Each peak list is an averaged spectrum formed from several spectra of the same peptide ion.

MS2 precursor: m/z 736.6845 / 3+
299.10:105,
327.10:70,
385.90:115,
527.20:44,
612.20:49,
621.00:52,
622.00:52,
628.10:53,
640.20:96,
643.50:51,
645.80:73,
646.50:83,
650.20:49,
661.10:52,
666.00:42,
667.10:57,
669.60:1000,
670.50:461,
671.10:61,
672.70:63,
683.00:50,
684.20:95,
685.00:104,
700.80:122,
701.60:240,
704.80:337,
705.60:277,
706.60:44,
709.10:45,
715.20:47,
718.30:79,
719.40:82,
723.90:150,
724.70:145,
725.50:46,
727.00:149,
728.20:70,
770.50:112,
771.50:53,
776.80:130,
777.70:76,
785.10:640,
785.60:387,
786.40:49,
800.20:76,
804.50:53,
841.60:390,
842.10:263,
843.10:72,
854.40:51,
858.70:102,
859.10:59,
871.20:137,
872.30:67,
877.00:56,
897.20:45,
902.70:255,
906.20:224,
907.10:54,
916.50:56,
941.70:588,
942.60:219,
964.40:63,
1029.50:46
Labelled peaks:
770.50	y6
385.90	y6^2
621.00	y11^2
669.60	y12^2 +P
704.80	y13^2 +A
785.10	y14^2 +C[Carbamidomethyl]
841.60	y15^2 +L
906.20	y16^2 +E
941.70	y17^2 +A
327.10	b2 +YY
640.20	b5 +AEL
800.20	b6 +C[Carbamidomethyl]
871.20	b7 +A
299.10	a2
771.50	y6 iso1
872.30	b7 iso1
Possible peptides:
* YYAELC[Carbamidomethyl]APPGNSDPEQLKR (prob. 0.90)
Modified residues: carbamidomethylation on C6 | Theoretical neutral mass: 2207.0317 Da | Residues whose order the peaks leave open: P9-D13, P14-R19

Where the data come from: The sample analysed here came from Rattus norvegicus. Fragmentation | CID. Fragment m/z values are accurate only to about 0.5.